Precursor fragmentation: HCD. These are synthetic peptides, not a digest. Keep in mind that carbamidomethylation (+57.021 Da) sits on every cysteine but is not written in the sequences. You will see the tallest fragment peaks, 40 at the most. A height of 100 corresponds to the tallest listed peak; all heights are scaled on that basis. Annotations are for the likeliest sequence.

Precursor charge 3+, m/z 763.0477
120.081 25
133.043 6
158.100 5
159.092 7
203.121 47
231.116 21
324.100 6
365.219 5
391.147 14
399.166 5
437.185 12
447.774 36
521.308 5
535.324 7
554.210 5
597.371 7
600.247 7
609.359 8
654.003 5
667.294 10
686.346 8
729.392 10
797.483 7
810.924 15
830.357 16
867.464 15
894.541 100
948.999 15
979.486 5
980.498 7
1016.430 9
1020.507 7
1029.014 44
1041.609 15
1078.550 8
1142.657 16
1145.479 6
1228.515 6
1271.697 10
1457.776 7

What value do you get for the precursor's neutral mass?
2286.121 Da, where the mass equals 3 times (m/z − 1.00728).

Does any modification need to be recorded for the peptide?
Nope.

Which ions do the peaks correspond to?
- y5, 597.371
- y7 +SI, 797.483
- y8 +P, 894.541
- y8(2+), 447.774
- y9 +F, 1041.609
- y9(2+), 521.308
- y10 +T, 1142.657
- y11 +E, 1271.697
- y12 +W, 1457.776
- y12(2+), 729.392
- y13(2+) +Y, 810.924
- y14(2+) +L, 867.464
- y15(2+) +Y, 948.999
- y16(2+) +C, 1029.014
- y16(3+), 686.346
- y17(2+) +V, 1078.550
- b2 +MV, 231.116
- b3 +C, 391.147
- b4 +Y, 554.210
- b5 +L, 667.294
- b6 +Y, 830.357
- b7 +W, 1016.430
- b8 +E, 1145.479
- y16-NH3(2+), 1020.507
- b9-H2O, 1228.515
- a2, 203.121
- internal CY, 324.100
- internal CYL, 437.185
- internal CYLY, 600.247
- imm. F, 120.081
- imm. C(cam), 133.043
- imm. W, 159.092

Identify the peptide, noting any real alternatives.
MVCYLYWETFPSISHLLK
P(correct): 99%